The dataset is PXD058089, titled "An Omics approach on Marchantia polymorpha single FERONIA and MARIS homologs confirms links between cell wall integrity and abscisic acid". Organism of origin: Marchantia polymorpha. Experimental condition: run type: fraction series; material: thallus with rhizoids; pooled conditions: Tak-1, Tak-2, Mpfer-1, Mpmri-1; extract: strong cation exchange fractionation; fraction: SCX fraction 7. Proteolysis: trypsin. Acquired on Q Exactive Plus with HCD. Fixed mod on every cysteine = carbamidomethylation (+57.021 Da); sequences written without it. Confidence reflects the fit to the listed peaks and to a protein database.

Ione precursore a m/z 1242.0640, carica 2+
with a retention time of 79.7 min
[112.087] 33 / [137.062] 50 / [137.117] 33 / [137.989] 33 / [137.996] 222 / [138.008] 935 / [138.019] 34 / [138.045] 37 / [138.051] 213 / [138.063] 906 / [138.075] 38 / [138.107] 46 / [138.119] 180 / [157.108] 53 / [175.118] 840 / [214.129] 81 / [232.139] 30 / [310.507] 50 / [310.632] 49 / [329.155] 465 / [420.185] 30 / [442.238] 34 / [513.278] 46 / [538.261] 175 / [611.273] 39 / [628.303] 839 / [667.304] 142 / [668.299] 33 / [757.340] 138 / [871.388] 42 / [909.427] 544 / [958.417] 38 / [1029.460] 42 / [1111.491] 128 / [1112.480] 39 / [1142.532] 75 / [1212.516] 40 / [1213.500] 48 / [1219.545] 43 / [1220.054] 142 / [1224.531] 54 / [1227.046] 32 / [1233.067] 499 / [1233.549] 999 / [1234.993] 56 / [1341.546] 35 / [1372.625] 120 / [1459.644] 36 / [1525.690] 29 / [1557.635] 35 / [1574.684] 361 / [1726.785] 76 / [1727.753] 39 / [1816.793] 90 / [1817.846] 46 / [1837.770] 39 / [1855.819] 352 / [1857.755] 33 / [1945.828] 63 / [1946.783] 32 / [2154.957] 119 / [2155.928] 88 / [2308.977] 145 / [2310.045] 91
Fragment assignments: y1 +R = 175.118, y4 +TFD = 538.261, y5 +E = 667.304, y7 +IE = 909.427, y9 +SD = 1111.491, y13 = 1525.690, y15 +NS = 1726.785, y16 +E = 1855.819, y19 +LAD = 2154.957, b2 +RG = 214.129, b3 +D = 329.155, b4 +L = 442.238, b5 +A = 513.278, b6 +D = 628.303, b7 +E = 757.340, b8 +N = 871.388, b9 +S = 958.417, b10 +A = 1029.460, b11 +L = 1142.532, b13 +TE = 1372.625, b14 +S = 1459.644, b15 +D = 1574.684, b17 +IE = 1816.793, b18 +E = 1945.828, b21 +TFD = 2308.977, y1-H2O = 157.108, y3-NH3 = 420.185, b6-NH3 = 611.273, b15-NH3 = 1557.635, precursor-H2O++ = 1233.067, precursor-NH3++ = 1233.549, immonium R-NH3 = 112.087
What it could be:
1) RGDLADENSALTESDIEETFDR | 0.99
Formula: C101H159N29O44; Bond coverage: 16 of 21; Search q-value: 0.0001; Observed mass: 2482.113 Da; Residues whose order the peaks leave open: R1-G2, T12-E13, I16-E17, T19-D21